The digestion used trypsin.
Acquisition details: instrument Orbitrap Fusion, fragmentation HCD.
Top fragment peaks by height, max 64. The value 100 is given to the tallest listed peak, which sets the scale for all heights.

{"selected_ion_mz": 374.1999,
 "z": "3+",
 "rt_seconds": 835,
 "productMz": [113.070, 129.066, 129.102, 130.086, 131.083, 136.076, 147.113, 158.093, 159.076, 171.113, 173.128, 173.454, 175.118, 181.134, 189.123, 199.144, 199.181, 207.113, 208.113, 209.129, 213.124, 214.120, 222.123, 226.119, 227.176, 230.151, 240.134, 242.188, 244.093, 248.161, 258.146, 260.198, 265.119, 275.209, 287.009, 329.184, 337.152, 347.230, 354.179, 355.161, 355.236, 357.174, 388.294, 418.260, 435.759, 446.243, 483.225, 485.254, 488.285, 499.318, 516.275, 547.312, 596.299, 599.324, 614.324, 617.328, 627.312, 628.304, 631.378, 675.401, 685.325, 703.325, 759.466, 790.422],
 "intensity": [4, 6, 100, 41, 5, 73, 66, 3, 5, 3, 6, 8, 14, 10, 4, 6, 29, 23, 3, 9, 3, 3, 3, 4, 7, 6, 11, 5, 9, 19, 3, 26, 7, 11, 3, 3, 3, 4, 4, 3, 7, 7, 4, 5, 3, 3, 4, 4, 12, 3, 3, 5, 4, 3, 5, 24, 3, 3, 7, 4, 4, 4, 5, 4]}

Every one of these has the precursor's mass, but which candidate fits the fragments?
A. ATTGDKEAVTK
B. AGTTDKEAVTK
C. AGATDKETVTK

B, i.e. AGTTDKEAVTK.

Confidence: 0.99
Annotation:
129.102: y1-H2O
147.113: y1
130.086: y1-NH3
248.161: y2
129.066: b2
230.151: y2-H2O
547.312: y5
418.260: y4
790.422: y7
685.325: b7-H2O
675.401: y6
347.230: y3
703.325: b7
329.184: internal KEA
446.243: y8²⁺
516.275: y10-H2O²⁺